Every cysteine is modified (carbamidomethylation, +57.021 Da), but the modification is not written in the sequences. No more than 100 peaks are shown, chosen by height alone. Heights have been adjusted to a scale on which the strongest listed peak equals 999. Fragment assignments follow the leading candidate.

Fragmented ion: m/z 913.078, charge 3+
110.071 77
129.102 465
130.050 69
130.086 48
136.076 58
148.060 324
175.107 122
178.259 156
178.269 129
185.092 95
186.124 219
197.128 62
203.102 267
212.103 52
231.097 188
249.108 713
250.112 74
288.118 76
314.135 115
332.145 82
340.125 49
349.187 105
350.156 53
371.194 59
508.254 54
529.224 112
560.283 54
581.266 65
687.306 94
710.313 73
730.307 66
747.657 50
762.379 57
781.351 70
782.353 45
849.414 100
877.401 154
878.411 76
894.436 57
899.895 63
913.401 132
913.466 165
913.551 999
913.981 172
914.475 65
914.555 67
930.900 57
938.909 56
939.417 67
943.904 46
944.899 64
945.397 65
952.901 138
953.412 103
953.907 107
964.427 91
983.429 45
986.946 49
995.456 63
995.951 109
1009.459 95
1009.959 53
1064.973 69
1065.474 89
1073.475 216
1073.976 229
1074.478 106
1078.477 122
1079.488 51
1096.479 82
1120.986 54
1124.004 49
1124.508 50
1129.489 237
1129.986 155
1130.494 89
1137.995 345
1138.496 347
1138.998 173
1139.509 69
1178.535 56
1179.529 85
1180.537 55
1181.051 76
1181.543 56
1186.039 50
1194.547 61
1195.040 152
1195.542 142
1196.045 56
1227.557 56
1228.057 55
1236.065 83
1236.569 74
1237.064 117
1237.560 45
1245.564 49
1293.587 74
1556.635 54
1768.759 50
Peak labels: {"148.060": "y1 +E", "249.108": "y2 +T", "350.156": "y3 +T", "930.900": "y17 2+", "1195.040": "y22 2+", "349.187": "b3 +YGK", "560.283": "b5 +PN", "762.379": "b7 +TT", "877.401": "b8 +D", "964.427": "b9 +S", "1078.477": "b10 +N", "1179.529": "b11 +T", "1293.587": "b12 +N", "952.901": "b18 2+", "1009.459": "b19 2+ +I", "1073.475": "b20 2+ +Q", "1137.995": "b21 2+ +E", "1194.547": "b22 2+ +L", "130.050": "y1-H2O", "231.097": "y2-H2O", "332.145": "y3-H2O", "581.266": "b11-H2O 2+", "943.904": "b18-H2O 2+", "1064.973": "b20-NH3 2+", "1129.489": "b21-NH3 2+", "1186.039": "b22-NH3 2+", "1236.065": "b23-H2O 2+", "849.414": "a8", "175.107": "TT-CO internal", "185.092": "TT-H2O internal", "186.124": "GK internal", "203.102": "TT internal", "212.103": "PN internal", "340.125": "SDH internal", "371.194": "IQE internal", "508.254": "HIQE internal", "529.224": "PNTTD internal", "110.071": "immonium H", "136.076": "immonium Y", "250.112": "y2 isotope", "878.411": "b8 isotope", "1009.959": "b19 2+ isotope", "1065.474": "b20-NH3 2+ isotope", "1073.976": "b20 2+ isotope", "1074.478": "b20 2+ 2nd isotope", "1079.488": "b10 isotope", "1129.986": "b21-NH3 2+ isotope", "1130.494": "b21-NH3 2+ 2nd isotope", "1138.496": "b21 2+ isotope", "1138.998": "b21 2+ 2nd isotope", "1139.509": "b21 2+ 3rd isotope", "1180.537": "b11 isotope", "1181.543": "b11 2nd isotope", "1195.542": "y22 2+ isotope", "1196.045": "y22 2+ 2nd isotope", "1236.569": "b23-H2O 2+ isotope", "1237.064": "b23-H2O 2+ 2nd isotope", "1237.560": "b23-H2O 2+ 3rd isotope"}
Interpretation: YGKPNTTDSNTNSNASDHIQELTTE (very high)
Explained intensity: 61%
Cleavages seen: 15 of 24
Taxon: Saccharomyces cerevisiae
Neutral mass: 2736.212 Da
Order not fixed by the main ion series: Y1-K3, P4-N5, S13-H18

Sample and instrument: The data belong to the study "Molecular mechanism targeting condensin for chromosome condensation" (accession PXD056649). Species sampled: Saccharomyces cerevisiae. Protein digestion was performed with trypsin. Spectra from Orbitrap Fusion Lumos.